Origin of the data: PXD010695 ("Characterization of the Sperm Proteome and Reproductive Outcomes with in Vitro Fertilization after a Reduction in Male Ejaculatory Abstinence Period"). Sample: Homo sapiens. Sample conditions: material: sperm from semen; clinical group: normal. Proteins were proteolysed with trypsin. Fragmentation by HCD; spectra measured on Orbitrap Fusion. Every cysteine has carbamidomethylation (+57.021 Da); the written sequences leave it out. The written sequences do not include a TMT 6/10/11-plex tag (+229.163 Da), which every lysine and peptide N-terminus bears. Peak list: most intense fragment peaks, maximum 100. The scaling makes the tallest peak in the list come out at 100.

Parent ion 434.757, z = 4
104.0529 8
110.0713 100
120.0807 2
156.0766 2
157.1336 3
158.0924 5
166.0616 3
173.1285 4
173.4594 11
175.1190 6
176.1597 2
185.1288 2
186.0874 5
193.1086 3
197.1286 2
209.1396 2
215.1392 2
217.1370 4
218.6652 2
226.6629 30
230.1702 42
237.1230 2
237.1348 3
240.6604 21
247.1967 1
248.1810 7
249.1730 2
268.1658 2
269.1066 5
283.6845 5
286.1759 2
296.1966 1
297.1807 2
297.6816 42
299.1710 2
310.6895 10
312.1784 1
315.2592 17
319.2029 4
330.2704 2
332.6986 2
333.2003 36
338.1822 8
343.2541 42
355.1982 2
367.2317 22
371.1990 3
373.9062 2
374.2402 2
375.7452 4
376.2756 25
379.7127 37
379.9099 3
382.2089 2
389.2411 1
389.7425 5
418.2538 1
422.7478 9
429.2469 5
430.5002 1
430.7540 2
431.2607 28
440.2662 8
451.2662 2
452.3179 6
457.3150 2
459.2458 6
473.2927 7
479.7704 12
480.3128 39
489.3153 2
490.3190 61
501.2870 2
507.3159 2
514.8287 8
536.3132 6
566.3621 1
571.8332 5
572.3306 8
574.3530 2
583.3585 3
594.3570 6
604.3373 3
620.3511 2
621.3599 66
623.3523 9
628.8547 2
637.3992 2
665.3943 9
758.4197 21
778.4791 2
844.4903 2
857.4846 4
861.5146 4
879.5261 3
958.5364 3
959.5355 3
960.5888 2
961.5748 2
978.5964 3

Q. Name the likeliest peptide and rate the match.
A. IHNAITVHMNK
Reliability: high, 99%

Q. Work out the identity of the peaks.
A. 376.2756 [y1], 490.3190 [y2], 621.3599 [y3], 758.4197 [y4], 379.7127 [y4^2+], 857.4846 [y5], 429.2469 [y5^2+], 958.5364 [y6], 479.7704 [y6^2+], 536.3132 [y7^2+], 571.8332 [y8^2+], 628.8547 [y9^2+], 343.2541 [b1], 480.3128 [b2], 240.6604 [b2^2+], 594.3570 [b3], 297.6816 [b3^2+], 665.3943 [b4], 333.2003 [b4^2+], 778.4791 [b5], 389.7425 [b5^2+], 879.5261 [b6], 440.2662 [b6^2+], 978.5964 [b7], 473.2927 [y2-NH3], 604.3373 [y3-NH3], 371.1990 [y4-NH3^2+], 861.5146 [b6-H2O], 431.2607 [b6-H2O^2+], 960.5888 [b7-H2O], 961.5748 [b7-NH3], 315.2592 [a1], 452.3179 [a2], 566.3621 [a3], 637.3992 [a4], 430.5002 [precursor-NH3^4+], 157.1336 [internal AI-CO], 158.0924 [internal NA-CO], 185.1288 [internal AI], 186.0874 [internal NA], 197.1286 [internal IT-H2O], 209.1396 [internal VH-CO], 215.1392 [internal IT], 237.1348 [internal VH], 268.1658 [internal AIT-H2O], 269.1066 [internal HM], 286.1759 [internal AIT], 299.1710 [internal NAI], 338.1822 [internal TVH], 451.2662 [internal ITVH], 104.0529 [imm. M], 110.0713 [imm. H], 230.1702 [tag ion], 430.7540 [precursor-NH3^4+ 13C], 959.5355 [y6 13C]

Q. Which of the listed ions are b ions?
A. b1, b2, b3, b4, b5, b6 and b7.